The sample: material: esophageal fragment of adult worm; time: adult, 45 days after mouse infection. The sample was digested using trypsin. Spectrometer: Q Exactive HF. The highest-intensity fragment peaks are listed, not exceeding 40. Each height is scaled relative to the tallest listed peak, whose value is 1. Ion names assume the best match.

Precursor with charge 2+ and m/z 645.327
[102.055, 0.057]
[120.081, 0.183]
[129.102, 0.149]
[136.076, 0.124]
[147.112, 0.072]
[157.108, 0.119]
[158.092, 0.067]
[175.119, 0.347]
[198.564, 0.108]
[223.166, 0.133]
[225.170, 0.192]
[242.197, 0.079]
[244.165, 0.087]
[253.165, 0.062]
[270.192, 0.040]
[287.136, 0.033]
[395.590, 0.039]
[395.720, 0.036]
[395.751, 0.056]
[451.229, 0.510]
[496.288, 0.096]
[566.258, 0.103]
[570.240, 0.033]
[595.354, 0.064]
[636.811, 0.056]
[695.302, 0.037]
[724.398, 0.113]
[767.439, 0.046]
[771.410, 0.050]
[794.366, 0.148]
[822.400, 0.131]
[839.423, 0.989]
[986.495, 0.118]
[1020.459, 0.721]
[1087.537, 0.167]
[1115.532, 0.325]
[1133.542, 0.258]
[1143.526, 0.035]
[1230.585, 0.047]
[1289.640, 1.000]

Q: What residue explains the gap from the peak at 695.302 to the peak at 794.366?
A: Peak-to-peak difference 99.064; matches valine (V), residue mass 99.068.

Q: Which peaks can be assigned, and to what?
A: 102.06 (E immonium) | 120.08 (F immonium) | 157.11 (y1-H2O) | 158.09 (y1-NH3) | 175.12 (y1) | 242.20 (a2) | 253.17 (b2-NH3) | 270.19 (b2) | 287.14 (y2-NH3) | 451.23 (y3) | 496.29 (b4) | 566.26 (y4) | 570.24 (int. PEVED) | 595.35 (b5) | 636.81 (p-NH3^2+) | 695.30 (y5) | 724.40 (b6) | 794.37 (y6) | 822.40 (b7-NH3) | 839.42 (b7) | 986.50 (b8) | 1020.46 (y8) | 1087.54 (a9) | 1115.53 (b9) | 1133.54 (y9) | 1289.64 (p)

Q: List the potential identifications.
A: RLPEVEDFER
Conf.: almost certain
Alternatives: none

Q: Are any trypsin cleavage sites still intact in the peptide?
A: Number missed: 1, directly after R1.